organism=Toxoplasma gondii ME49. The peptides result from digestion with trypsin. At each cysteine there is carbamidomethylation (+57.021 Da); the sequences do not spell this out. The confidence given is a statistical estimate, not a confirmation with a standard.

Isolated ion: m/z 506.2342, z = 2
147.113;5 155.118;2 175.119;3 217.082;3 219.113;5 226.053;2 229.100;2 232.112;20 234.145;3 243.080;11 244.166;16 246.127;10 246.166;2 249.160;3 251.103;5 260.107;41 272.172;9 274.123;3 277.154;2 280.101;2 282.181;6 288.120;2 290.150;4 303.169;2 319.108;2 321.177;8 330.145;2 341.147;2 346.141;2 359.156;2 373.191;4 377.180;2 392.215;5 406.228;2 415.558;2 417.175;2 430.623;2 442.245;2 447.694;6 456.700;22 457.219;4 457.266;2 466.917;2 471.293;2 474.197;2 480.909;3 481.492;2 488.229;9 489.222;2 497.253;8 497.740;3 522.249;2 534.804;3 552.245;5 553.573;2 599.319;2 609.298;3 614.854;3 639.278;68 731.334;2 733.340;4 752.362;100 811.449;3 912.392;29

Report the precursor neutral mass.
1010.454 Da, i.e. (m/z − 1.00728) × 2.

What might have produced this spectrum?
1. VCISCASSK (firm, 99%)

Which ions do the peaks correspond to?
* 147.113 = y1
* 232.112 = a2
* 234.145 = y2
* 246.127 = int. CI-CO
* 260.107 = b2
* 274.123 = int. CI
* 303.169 = y3-H2O
* 319.108 = int. SCA
* 321.177 = y3
* 373.191 = b3
* 392.215 = y4
* 447.694 = y8-H2O²⁺
* 456.700 = y8²⁺
* 552.245 = y5
* 639.278 = y6
* 752.362 = y7
* 912.392 = y8

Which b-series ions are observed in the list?
b2 and b3.

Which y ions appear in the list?
y1, y2, y3, y4, y5, y6, y7 and y8.